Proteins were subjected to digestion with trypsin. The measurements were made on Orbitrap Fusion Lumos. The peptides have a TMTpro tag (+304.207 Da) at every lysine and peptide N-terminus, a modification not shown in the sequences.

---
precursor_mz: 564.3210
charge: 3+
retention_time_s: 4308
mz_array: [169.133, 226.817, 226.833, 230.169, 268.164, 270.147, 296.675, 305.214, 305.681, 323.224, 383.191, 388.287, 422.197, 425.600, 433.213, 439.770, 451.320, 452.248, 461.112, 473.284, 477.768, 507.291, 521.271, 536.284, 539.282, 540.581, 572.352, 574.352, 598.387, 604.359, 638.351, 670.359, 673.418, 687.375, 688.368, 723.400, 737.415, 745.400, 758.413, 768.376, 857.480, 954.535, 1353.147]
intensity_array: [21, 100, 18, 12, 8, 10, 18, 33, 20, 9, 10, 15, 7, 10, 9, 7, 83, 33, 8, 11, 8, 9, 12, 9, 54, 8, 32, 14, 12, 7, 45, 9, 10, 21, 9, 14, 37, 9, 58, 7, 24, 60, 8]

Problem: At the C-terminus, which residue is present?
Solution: R, that is, arginine.

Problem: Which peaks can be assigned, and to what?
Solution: 473.28 [y_4] | 572.35 [y_5] | 687.38 [y_6] | 758.41 [y_7] | 857.48 [y_8] | 954.54 [y_9] | 477.77 [y_9^2] | 452.25 [b_1] | 539.28 [b_2] | 638.35 [b_3] | 737.42 [b_4] | 521.27 [b_2-H2O] | 574.35 [b_3-CH4SO] | 673.42 [b_4-CH4SO] | 268.16 [internal PVA] | 383.19 [internal PVAD] | 305.21 [cleaved tag]

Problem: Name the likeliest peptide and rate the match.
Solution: M[Oxidation]SVVPVADVLQGR (0.99)

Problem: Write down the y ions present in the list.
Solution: y4, y5, y6, y7, y8 and y9.